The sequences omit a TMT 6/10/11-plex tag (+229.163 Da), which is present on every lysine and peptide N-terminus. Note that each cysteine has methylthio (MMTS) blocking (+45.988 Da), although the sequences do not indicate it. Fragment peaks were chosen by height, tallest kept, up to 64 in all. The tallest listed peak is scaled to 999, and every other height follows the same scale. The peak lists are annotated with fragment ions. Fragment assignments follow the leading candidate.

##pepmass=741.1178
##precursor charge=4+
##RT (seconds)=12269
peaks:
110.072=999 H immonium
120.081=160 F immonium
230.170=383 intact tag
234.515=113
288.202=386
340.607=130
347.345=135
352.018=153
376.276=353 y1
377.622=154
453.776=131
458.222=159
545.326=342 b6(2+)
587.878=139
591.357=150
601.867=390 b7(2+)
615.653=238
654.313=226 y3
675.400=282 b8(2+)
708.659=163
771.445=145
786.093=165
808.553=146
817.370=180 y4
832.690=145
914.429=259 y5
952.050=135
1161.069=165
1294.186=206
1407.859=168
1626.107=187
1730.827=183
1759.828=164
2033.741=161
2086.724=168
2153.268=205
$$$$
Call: KPFGNSLFHMEDGEPYCEK (90%)
Molecular formula: C124[13C]12H204N27[15N]3O37S3
Theoretical neutral mass: 2960.4479 Da
Matched intensity: 45%
Cleavages seen: 7 of 18
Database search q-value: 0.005
Protein: LIM domain binding 3 (LDB3, A0A5F9D453)
Taxon: Oryctolagus cuniculus
Measured neutral mass: 2960.442 Da
Order not fixed by the main ion series: K1-S6, H9-E14, C17-E18

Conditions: In terms of species, the sample is from Oryctolagus cuniculus. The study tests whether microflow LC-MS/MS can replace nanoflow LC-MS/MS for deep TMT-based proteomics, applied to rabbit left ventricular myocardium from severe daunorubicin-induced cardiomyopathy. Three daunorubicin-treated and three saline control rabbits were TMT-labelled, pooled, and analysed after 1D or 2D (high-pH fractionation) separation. The sample: strain: New Zealand White; material: left ventricular myocardium; tmt channels: daunorubicin-treated and saline control, 3 animals each. Enzymatic digestion was performed using trypsin. Fragment spectra were generated by HCD and measured on Q Exactive.